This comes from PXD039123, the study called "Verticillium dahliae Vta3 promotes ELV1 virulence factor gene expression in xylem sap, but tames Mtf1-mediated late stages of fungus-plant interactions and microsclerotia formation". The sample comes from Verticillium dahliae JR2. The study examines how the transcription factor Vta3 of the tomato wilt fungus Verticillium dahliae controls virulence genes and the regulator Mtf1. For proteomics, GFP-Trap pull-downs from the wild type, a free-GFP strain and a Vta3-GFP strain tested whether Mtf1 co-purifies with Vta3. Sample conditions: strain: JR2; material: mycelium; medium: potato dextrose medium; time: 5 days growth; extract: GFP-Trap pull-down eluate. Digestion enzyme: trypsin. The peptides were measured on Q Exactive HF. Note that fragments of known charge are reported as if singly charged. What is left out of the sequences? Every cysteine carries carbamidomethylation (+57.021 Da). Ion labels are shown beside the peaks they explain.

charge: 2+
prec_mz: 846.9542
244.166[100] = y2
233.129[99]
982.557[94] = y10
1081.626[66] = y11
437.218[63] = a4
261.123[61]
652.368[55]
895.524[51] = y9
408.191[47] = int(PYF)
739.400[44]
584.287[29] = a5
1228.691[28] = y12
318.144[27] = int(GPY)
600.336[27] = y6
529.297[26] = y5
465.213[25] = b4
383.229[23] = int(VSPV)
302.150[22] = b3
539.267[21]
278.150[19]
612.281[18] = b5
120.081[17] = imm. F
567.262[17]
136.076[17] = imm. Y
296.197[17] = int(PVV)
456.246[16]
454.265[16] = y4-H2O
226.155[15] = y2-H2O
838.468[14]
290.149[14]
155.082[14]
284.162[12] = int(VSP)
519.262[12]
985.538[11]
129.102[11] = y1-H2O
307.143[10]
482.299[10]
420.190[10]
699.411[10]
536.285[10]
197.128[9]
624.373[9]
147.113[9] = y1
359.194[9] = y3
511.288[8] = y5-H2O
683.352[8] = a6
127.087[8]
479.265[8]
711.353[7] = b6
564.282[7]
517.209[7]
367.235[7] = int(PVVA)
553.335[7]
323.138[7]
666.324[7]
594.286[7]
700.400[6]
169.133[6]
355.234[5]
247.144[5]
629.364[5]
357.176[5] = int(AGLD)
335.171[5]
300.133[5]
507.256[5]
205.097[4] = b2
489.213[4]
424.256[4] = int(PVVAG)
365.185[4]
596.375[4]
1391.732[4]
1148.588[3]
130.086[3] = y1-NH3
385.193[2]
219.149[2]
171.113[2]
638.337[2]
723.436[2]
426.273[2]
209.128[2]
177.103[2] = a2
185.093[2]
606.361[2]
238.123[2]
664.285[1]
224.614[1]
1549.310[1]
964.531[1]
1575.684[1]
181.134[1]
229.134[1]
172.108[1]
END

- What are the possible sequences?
  FGPYFVSPVVAGLDPK [0.99]